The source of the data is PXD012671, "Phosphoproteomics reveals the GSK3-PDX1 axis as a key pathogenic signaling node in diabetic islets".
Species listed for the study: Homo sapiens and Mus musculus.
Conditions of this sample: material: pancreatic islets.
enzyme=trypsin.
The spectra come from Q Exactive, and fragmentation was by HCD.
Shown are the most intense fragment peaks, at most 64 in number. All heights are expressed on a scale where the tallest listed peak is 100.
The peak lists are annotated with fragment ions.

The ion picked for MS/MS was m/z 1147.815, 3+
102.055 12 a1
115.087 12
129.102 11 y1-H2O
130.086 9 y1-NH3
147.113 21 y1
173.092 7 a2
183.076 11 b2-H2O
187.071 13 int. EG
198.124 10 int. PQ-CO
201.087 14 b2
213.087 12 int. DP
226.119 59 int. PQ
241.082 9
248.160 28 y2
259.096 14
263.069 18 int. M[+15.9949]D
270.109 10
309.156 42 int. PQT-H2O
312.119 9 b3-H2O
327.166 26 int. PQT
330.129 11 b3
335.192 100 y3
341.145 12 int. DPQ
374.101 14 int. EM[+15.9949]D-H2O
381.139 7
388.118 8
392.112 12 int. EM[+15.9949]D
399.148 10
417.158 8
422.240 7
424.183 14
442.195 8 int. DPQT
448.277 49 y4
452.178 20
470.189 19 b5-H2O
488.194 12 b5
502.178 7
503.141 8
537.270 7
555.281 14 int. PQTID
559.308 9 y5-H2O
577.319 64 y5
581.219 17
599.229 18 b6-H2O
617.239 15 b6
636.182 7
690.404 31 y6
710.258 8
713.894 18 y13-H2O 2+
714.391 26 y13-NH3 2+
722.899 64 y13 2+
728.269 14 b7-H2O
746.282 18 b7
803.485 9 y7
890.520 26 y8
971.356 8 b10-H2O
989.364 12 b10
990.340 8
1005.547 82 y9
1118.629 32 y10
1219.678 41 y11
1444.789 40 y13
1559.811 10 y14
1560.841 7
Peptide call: EAEGTEEGGEEEDDEEM[+15.9949]DPQTIDSLIELSTK
Probability correct: 99%
Modified residues: oxidation on M17; Elemental formula: C138H217N33O67S; Explained intensity: 85%; Bonds covered: 19 of 30; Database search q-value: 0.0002; Observed mass: 3440.423 Da